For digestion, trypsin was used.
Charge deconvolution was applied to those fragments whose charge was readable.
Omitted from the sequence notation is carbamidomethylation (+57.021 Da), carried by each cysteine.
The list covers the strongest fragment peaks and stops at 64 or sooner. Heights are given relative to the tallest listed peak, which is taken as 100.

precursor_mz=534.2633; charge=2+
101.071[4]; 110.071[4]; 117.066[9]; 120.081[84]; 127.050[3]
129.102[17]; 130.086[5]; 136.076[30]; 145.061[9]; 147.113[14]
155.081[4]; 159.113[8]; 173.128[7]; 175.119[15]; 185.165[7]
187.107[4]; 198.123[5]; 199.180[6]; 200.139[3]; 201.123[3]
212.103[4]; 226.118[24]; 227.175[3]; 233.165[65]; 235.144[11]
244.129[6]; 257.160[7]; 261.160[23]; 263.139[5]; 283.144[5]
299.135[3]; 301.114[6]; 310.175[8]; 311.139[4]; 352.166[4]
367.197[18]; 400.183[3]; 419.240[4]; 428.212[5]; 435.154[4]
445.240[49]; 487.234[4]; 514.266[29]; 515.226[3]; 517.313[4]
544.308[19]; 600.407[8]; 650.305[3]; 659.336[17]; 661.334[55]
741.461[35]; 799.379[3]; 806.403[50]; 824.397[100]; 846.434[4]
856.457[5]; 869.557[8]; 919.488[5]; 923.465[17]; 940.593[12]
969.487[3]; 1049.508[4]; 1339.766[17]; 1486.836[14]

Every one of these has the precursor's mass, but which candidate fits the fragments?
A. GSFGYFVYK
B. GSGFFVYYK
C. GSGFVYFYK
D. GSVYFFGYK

D - GSVYFFGYK.

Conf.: secure, 99%
Fragment assignments: y6 (824.397); F immonium (120.081); y5 (661.334); Y immonium (136.076); y4 (514.266); b3-H2O (226.118); y3 (367.197); y1-H2O (129.102); y7 (923.465); y1 (147.113); internal VY-CO (235.144); a2 (117.066); b2 (145.061); y2 (310.175); internal SV-CO (159.113); b3 (244.129); y1-NH3 (130.086); internal VY (263.139); internal YF-CO (283.144); internal YF (311.139); internal FFG (352.166); internal SV (187.107); b2-H2O (127.050); internal YFFG (515.226)